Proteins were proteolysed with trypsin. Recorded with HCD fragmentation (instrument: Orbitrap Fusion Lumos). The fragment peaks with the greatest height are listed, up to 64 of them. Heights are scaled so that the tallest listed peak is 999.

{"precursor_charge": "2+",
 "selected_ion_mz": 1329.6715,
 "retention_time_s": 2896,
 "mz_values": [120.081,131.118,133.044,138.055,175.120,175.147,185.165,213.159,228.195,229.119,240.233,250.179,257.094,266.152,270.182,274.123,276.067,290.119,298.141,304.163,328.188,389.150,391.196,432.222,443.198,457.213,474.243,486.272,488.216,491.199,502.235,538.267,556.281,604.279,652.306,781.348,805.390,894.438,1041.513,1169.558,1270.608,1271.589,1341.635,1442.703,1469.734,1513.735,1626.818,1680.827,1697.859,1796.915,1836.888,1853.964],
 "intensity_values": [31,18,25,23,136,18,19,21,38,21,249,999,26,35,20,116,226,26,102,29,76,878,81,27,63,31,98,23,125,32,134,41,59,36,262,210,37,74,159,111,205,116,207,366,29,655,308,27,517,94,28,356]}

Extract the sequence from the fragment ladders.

In neutral form, the 2+ precursor at m/z 1329.6715 has a mass of 2657.328 Da.

The y series goes from the C-terminus, and its starting value is water plus a proton (19.018):
y1 175.120: +156.102 = R
y2 304.163: +129.043 = E
y3 391.196: +87.033 = S
y4 538.267: +147.071 = F
y5 652.306: +114.039 = N
y6 781.348: +129.042 = E
y7 894.438: +113.090 = L/I
y8 1041.513: +147.075 = F
y9 1169.558: +128.045 = Q
y10 1270.608: +101.050 = T
y11 1341.635: +71.027 = A
y12 1442.703: +101.068 = T
y13 1513.735: +71.032 = A
y14 1626.818: +113.083 = L/I
y15 1697.859: +71.041 = A
y16 1796.915: +99.056 = V
From the final y ion to the whole peptide (MH+): 861.42 = residues not identified by this step

Here is the b series, read from the N-terminus and starting from a proton (1.007):
b2 274.123: +273.116 = perhaps C(+57.02) + L/I, or S + W (order unknown)
b3 389.150: +115.027 = D
b4 502.235: +113.085 = L/I
b? 805.390: +303.155 = perhaps F + R, or M(+15.99) + R (order unknown)

Given the precursor mass, the b ion at 805.390 and the y ion at 1796.915 break bonds that are 57.04 apart: G

Result: <273.116>DL<303.155>GVALATATQFLENFSER, incomplete where a mass is shown. L is written for L/I.

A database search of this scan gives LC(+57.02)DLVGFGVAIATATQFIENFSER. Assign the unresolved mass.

Gap 273.116 -> LC(+57.02) (273.115)
Gap 303.155 -> VGF (303.158)
Total: 2657.316 Da calculated, 2657.328 Da from the precursor.

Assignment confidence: firm, 99%
Assigned peaks: {"b3+": 389.150, "y13+": 1513.735, "y15+": 1697.859, "y12+": 1442.703, "y17+": 1853.964, "y14+": 1626.818, "y5+": 652.306, "internal C(+57.02)D": 276.067, "y6+": 781.348, "y11+": 1341.635, "y10+": 1270.608, "y8+": 1041.513, "y1+": 175.120, "b4+": 502.235, "internal C(+57.02)DLV": 488.216, "b2+": 274.123, "y9+": 1169.558, "a4+": 474.243, "y16+": 1796.915, "y3+": 391.196, "internal DLV": 328.188, "y7+": 894.438, "y4+": 538.267, "b7+": 805.390, "Imm-F": 120.081, "y2+": 304.163, "y15-NH3+": 1680.827, "Imm-C(cam)": 133.044, "internal LV": 213.159, "internal DL": 229.119, "internal LVG": 270.182, "internal LV-CO": 185.165}